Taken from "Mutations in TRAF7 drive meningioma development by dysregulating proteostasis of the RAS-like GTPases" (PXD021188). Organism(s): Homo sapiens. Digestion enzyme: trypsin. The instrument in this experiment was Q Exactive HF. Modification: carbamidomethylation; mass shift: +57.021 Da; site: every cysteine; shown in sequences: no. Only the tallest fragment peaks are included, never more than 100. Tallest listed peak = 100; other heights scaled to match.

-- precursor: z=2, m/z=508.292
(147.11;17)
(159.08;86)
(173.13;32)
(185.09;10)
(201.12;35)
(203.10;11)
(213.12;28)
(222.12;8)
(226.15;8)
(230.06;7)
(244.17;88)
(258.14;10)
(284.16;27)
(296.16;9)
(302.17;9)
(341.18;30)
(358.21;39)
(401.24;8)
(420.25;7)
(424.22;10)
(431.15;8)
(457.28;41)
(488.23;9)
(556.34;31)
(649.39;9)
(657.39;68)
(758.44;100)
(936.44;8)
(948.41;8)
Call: SAVTTVVNPK
Assignment confidence: 0.99
Modified residues: none
Elemental formula: C44H78N12O15
Matched intensity: 86%
Cleavages seen: 8 of 9
Species: Homo sapiens
Measured neutral mass: 1014.569 Da
Residues the ladder does not order: S1-A2
Matched peaks:
- y(7), 758.44
- y(2), 244.17
- b(2), 159.08
- y(6), 657.39
- y(4), 457.28
- y(3), 358.21
- int(VT), 201.12
- int(VT-28), 173.13
- y(5), 556.34
- b(4)-18, 341.18
- int(VTT-18), 284.16
- y(1), 147.11
- int(TT), 203.10
- b(3), 258.14
- int(TT-18), 185.09
- int(VTT), 302.17
- int(VTTV), 401.24
- y(2)-18, 226.15
- y(8)-18(2+), 420.25